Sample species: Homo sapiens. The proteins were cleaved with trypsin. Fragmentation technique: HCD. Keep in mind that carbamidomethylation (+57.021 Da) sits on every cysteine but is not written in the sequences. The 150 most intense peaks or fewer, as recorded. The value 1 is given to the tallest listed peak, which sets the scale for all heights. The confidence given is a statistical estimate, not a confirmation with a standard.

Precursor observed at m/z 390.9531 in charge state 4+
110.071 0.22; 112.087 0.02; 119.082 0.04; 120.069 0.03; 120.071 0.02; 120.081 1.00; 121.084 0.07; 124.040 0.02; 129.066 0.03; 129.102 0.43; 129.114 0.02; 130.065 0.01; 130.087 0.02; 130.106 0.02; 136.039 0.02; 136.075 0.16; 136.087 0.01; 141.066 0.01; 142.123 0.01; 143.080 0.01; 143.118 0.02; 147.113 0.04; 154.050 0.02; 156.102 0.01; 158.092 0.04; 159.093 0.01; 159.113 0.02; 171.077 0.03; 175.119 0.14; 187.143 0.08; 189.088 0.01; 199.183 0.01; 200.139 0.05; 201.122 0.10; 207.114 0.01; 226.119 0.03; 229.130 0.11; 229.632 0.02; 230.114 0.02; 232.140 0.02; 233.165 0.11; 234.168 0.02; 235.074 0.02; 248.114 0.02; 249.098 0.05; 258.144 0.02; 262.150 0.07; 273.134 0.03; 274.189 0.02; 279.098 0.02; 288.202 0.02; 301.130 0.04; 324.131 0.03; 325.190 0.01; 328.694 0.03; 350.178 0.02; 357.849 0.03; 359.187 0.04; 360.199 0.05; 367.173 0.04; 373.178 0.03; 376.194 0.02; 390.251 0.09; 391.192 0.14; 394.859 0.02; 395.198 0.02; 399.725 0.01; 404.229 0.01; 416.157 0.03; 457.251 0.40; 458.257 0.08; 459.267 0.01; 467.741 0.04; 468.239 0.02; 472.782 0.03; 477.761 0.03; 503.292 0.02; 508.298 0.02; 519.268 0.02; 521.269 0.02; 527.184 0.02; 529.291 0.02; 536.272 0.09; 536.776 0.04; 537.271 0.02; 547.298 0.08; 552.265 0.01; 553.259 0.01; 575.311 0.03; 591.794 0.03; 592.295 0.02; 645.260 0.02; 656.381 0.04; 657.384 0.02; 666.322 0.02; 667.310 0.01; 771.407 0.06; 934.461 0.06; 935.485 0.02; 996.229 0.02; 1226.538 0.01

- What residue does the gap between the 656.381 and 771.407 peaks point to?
  Observed 115.026, residue mass 115.027, matched to aspartate (D).

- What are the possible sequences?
  FLTQHYDAKPQGR (confidence 99%)

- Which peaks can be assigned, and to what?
  y(1) 175.119
y(2) 232.140
y(3) 360.199
y(4) 457.251
y(4)^2 229.130
y(6) 656.381
y(6)^2 328.694
y(7) 771.407
y(8) 934.461
y(8)^2 467.741
y(9)^2 536.272
y(9)^3 357.849
y(1)-NH3 158.092
y(10)-NH3^2 591.794
a(2) 233.165
internal AK 200.139
internal PQ 226.119
internal TQ 230.114
internal HY-CO 273.134
internal YD 279.098
internal HY 301.130
internal TQH 367.173
internal HYD 416.157
imm H 110.071
imm R-NH3 112.087
imm F 120.081
imm R 129.114
imm Y 136.075
imm F 13C 121.084
y(4)^2 13C 229.632
a(2) 13C 234.168
y(4) 13C 458.257
y(8)^2 13C 468.239
y(9)^2 13C 536.776
y(10)-NH3^2 13C 592.295
y(6) 13C 657.384

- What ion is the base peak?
  Peak m/z 120.081 -> imm F: the immonium ion of phenylalanine.